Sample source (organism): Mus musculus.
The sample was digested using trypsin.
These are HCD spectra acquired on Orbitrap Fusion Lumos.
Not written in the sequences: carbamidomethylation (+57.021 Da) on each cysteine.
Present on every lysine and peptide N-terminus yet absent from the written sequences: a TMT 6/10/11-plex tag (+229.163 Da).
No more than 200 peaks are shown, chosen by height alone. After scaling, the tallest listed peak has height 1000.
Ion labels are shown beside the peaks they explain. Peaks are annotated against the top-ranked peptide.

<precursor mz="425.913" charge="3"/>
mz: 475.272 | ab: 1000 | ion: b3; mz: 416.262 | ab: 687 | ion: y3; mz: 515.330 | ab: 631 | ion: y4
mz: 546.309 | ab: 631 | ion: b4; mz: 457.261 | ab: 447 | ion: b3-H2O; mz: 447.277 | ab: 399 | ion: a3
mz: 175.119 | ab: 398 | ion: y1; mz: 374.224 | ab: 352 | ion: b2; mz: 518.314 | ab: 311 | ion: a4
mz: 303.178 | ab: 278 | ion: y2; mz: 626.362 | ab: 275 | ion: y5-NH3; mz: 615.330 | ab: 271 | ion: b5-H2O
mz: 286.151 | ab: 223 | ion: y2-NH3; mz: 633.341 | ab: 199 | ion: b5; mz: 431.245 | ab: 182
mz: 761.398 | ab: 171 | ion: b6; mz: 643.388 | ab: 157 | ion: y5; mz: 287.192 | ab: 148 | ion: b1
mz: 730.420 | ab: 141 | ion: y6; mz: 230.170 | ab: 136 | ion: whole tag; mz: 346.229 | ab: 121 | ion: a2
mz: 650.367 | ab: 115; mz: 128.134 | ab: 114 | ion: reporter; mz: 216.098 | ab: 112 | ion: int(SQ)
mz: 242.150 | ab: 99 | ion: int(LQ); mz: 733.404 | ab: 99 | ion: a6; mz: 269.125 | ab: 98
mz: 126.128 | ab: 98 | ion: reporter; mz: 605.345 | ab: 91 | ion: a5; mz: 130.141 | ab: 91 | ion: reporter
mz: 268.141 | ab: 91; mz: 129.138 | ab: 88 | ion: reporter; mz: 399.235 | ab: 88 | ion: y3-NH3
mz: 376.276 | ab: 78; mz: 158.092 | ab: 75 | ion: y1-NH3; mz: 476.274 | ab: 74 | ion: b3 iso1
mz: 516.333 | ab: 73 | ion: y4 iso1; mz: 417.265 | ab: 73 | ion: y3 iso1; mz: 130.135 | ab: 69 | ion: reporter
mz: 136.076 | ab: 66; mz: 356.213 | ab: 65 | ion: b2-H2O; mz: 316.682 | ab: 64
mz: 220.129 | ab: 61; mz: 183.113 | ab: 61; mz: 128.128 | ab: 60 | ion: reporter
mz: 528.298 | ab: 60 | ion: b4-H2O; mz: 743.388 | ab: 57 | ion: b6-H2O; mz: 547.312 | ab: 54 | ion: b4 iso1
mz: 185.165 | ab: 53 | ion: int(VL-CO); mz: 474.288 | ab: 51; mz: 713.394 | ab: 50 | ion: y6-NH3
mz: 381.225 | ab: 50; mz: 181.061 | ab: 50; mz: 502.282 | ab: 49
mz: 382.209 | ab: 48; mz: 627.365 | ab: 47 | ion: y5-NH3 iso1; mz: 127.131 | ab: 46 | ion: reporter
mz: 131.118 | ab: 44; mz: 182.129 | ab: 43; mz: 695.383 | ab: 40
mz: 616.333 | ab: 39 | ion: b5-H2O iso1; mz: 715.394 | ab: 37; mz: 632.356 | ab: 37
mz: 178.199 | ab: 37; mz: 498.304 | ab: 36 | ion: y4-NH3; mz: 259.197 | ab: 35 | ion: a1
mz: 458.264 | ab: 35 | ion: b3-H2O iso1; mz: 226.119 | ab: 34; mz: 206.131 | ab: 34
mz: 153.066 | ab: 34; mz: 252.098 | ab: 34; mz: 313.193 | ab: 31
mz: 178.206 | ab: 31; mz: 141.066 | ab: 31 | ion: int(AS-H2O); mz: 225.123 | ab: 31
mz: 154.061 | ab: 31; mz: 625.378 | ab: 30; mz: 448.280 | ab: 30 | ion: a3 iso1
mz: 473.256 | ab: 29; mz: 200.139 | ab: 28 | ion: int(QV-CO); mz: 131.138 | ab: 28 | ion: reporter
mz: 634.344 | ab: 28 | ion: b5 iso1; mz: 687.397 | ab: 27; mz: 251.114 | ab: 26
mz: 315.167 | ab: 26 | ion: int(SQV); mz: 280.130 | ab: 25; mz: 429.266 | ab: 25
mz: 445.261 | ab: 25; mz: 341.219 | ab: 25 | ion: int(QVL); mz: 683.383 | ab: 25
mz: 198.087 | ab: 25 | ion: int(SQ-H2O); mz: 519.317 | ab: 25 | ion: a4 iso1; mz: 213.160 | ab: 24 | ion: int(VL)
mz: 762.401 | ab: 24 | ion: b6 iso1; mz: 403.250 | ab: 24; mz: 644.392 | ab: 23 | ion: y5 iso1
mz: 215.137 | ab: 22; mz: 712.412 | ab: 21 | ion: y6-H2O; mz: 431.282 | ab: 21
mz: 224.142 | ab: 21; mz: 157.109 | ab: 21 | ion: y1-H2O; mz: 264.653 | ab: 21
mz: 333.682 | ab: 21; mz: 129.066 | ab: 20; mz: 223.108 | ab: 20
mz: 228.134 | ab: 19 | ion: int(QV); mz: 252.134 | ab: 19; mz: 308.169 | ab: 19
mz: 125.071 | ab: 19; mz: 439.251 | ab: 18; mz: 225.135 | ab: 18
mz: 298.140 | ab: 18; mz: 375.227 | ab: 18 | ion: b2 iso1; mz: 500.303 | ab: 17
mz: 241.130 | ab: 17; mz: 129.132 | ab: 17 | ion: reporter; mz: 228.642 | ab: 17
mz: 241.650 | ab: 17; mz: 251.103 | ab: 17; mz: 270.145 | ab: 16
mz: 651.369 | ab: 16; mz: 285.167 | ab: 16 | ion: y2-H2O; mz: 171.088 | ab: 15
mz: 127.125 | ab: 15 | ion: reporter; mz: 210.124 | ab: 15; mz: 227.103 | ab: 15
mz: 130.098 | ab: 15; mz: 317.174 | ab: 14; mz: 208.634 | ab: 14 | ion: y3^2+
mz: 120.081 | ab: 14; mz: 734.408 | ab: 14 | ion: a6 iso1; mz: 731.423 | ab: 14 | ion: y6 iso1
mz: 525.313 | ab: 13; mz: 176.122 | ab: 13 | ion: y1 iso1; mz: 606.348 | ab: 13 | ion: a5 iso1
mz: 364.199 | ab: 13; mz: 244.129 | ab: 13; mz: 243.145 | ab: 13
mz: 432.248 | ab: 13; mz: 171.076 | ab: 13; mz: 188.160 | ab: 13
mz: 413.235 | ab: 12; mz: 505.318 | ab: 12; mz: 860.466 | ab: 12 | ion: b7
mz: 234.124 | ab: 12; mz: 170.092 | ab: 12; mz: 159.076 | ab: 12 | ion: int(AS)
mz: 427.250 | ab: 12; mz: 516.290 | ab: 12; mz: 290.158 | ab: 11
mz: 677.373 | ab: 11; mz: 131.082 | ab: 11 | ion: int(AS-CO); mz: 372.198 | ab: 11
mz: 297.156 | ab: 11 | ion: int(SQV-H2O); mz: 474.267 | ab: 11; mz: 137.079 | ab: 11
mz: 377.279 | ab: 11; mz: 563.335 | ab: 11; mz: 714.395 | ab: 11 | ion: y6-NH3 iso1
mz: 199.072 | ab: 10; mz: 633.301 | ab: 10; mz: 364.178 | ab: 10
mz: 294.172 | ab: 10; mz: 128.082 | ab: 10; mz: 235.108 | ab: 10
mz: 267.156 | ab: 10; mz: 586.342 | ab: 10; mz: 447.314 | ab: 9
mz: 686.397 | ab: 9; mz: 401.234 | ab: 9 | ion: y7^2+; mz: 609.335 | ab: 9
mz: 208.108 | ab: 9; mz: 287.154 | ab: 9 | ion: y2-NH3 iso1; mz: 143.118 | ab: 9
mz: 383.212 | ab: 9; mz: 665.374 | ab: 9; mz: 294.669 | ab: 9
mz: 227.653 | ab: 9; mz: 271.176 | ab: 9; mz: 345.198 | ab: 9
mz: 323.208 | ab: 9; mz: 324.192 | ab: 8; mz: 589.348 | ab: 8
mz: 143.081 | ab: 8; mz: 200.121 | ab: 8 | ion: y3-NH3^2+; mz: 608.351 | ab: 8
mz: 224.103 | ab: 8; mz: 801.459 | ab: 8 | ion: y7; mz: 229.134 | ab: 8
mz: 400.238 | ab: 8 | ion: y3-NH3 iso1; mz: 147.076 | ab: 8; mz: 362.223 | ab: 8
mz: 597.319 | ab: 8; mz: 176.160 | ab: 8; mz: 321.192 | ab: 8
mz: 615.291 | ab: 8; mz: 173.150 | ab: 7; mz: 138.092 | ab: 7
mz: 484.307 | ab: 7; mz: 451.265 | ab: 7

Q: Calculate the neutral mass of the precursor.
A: 1274.717 Da; that is (m/z − 1.00728) times 3.

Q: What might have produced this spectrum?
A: {"GSTASQVLQR": "99%"}

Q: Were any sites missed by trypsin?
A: Zero missed sites.